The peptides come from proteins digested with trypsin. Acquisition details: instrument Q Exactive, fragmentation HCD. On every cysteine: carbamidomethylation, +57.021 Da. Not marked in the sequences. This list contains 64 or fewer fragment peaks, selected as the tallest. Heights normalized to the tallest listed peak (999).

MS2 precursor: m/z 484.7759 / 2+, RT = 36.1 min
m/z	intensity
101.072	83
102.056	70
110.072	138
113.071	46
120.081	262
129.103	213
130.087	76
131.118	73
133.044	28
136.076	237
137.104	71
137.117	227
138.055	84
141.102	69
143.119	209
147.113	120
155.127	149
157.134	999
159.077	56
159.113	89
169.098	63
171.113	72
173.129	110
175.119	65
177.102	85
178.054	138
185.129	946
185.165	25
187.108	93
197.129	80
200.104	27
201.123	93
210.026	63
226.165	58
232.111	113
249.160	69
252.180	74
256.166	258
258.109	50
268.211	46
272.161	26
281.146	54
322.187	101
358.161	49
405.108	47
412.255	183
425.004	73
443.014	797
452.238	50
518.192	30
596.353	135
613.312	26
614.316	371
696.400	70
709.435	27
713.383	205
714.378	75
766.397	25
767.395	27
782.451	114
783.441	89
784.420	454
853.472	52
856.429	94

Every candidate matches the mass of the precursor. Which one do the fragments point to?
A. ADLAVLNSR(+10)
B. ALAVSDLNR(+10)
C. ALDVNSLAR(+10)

Which one? B, ALAVSDLNR(+10). The b and y ions that match come to 3 for A, 6 for B and 4 for C.

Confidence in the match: 0.99
Labelled peaks:
  157.13 a(2)
  185.13 b(2)
  256.17 b(3)
  412.26 y(3)
  614.32 y(5)
  713.38 y(6)
  767.40 b(8)-NH3
  784.42 b(8)